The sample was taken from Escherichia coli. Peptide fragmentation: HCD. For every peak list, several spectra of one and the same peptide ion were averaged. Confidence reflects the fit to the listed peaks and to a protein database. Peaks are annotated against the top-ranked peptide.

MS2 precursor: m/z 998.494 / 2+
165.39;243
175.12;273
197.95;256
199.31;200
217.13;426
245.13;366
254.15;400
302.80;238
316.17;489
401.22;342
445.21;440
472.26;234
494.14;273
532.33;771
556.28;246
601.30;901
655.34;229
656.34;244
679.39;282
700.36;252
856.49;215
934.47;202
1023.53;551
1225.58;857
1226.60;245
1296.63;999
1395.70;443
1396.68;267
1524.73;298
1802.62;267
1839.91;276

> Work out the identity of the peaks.
175.12 [y(1)] | 532.33 [y(4)] | 679.39 [y(5)] | 1023.53 [y(9)] | 1225.58 [y(11)] | 1296.63 [y(12)] | 1395.70 [y(13)] | 1524.73 [y(14)] | 1839.91 [y(17)] | 254.15 [b(2)] | 401.22 [b(3)] | 472.26 [b(4)] | 601.30 [b(5)] | 700.36 [b(6)] | 217.13 [internal PF-28] | 245.13 [internal PF] | 316.17 [internal PFA] | 445.21 [internal PFAE] | 1226.60 [y(11) M+1] | 1396.68 [y(13) M+1]

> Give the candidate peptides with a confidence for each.
(+57.02)-VPFAEVASDGSEAFPFLR [99%]

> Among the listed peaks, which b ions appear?
b2, b3, b4, b5 and b6.

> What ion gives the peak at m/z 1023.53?
m/z 1023.53 = y(9); the last 9 residues (GSEAFPFLR), charge 1+.